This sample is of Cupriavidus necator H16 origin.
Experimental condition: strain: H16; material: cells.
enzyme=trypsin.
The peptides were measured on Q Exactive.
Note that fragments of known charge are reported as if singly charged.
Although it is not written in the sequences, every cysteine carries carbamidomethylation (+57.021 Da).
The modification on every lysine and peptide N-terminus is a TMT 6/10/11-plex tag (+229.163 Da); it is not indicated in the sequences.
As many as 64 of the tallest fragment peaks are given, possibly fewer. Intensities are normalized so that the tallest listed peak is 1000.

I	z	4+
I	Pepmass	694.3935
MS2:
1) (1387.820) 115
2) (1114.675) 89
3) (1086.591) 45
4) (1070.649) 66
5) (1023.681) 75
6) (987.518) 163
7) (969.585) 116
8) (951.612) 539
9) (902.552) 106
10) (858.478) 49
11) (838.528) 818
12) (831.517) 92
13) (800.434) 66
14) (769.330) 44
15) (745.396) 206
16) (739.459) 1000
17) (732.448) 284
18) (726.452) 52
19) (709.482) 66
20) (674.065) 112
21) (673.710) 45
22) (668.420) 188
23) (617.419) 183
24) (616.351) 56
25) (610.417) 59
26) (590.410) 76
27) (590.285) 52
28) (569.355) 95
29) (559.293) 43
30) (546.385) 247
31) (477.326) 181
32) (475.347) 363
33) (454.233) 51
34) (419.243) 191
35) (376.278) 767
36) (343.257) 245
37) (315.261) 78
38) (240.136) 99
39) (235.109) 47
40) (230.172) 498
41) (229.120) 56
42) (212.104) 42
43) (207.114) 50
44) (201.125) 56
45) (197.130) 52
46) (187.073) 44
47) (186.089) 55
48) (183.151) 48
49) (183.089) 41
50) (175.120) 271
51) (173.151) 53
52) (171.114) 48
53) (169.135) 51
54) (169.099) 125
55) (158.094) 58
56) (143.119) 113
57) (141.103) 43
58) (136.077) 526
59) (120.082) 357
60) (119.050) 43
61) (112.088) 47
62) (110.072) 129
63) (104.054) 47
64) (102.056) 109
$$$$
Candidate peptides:
* LPEVAVLYAYGNANPAAVDAAVK	very high
Formula: C122[13C]8H206N28[15N]2O36 | Precursor mass error: +1.0 ppm | Share of listed intensity explained: 71% | Cleavages seen: 15 of 22 | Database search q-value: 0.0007 | Protein match: Asparaginase (ansA, Q0KAG0) | Residues: 259-281 | Taxon: Cupriavidus necator | Neutral mass: 2773.545 Da | Order not shown by the fragments: P2-E3, A9-N14, P15-A16
Ions assigned: 102.056 = E immonium | 136.077 = Y immonium | 141.103 = int(PA-CO) | 143.119 = int(VA-CO) | 158.094 = int(NA-CO) | 169.099 = int(PA) | 171.114 = int(VA) | 186.089 = int(NA) | 187.073 = int(DA) | 201.125 = int(EV-CO) | 207.114 = int(YA-CO) | 212.104 = int(NP) | 229.120 = int(EV) | 230.172 = intact tag | 235.109 = int(YA) | 240.136 = int(PAA) | 315.261 = a1 | 343.257 = b1 | 376.278 = y1 | 454.233 = int(PAAVD) | 475.347 = y2 | 546.385 = y3 | 569.355 = b3 | 617.419 = y4 | 668.420 = b4 | 732.448 = y5 | 739.459 = b5 | 831.517 = y6 | 838.528 = b6 | 902.552 = y7 | 951.612 = b7 | 1070.649 = y9 | 1114.675 = b8